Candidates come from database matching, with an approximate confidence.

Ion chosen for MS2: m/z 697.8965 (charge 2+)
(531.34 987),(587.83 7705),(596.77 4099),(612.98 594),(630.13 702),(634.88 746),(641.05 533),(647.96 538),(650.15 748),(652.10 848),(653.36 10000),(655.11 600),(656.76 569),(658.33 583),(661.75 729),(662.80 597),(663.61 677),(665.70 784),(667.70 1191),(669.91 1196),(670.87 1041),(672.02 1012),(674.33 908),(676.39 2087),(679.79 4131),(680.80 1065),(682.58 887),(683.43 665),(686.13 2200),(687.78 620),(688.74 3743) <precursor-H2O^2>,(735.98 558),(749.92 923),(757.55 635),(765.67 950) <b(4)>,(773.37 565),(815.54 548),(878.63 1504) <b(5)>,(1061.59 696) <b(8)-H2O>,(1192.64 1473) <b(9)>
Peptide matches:
1. [TMT6plex]-YSVWIGGSILA (0.65)
2. other (0.35)

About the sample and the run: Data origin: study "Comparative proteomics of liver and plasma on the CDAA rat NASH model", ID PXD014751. Taxon: Rattus norvegicus. enzyme=trypsin. How were the spectra acquired? On Orbitrap Fusion Lumos, using CID. MS2 resolution: low (0.5 m/z tolerance).